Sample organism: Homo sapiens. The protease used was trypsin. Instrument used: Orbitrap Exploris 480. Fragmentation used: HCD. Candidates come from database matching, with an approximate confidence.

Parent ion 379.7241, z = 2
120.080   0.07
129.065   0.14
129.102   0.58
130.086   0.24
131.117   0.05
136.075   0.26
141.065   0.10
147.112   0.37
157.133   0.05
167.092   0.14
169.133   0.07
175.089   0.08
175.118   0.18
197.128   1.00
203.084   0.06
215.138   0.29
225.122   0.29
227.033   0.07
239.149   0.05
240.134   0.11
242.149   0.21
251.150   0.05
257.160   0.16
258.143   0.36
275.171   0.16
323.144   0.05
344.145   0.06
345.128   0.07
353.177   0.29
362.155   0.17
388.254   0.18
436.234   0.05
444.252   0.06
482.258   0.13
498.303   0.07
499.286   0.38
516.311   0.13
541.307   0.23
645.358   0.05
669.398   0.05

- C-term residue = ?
  The residue is lysine (K).

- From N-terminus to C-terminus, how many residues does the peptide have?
  A total of 7 residues.

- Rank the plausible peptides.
  * (cam)-ALELGAK (confidence 0.85)

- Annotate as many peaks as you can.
  b1 = 129.065, y1-H2O = 129.102, y1-NH3 = 130.086, y1 = 147.112, b2 = 242.149, y3-H2O = 257.160, y3-NH3 = 258.143, y3 = 275.171, b3-H2O = 353.177, y4 = 388.254, y5-H2O = 499.286

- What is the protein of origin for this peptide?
  DNA repair protein XRCC1 (XRCC1, P18887), residues 342 to 348 (shared; other genes: 1).

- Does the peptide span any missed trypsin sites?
  Count: 0.

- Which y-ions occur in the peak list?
  y1, y3 and y4.